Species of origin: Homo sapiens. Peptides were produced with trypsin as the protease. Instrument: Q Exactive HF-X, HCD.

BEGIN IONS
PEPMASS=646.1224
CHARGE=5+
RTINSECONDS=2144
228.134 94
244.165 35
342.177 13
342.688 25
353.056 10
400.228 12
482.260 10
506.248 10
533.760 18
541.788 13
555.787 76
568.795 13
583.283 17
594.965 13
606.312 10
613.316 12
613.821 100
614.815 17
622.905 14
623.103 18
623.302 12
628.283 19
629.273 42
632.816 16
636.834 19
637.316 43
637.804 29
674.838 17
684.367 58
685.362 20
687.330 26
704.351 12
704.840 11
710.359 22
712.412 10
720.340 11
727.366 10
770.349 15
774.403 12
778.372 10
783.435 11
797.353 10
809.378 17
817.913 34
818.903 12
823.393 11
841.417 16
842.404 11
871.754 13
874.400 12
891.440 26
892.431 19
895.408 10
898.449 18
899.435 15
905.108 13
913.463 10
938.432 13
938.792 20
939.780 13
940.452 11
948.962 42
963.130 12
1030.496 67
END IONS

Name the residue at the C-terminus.
It is lysine (K).

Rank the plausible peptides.
VQNATTKGPNGVYDFSQAHNAKDVPNTQPK
Posterior probability: 0.99

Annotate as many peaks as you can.
244.165 = y2, 684.367 = y6, 342.688 = y6^2+, 783.435 = y7, 898.449 = y8, 606.312 = y11^2+, 710.359 = y13^2+, 774.403 = y14^2+, 817.913 = y15^2+, 891.440 = y16^2+, 948.962 = y17^2+, 1030.496 = y18^2+, 687.330 = y18^3+, 905.108 = y25^3+, 938.792 = y26^3+, 228.134 = b2, 342.177 = b3, 940.452 = y17-NH3^2+

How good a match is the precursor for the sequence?
Taking 646.1233 as the calculated m/z, the error equals -1.5 ppm.

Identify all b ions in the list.
b2 and b3.

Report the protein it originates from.
Melanoma-associated antigen D1 (MAGED1, Q9Y5V3), residues 80 to 109.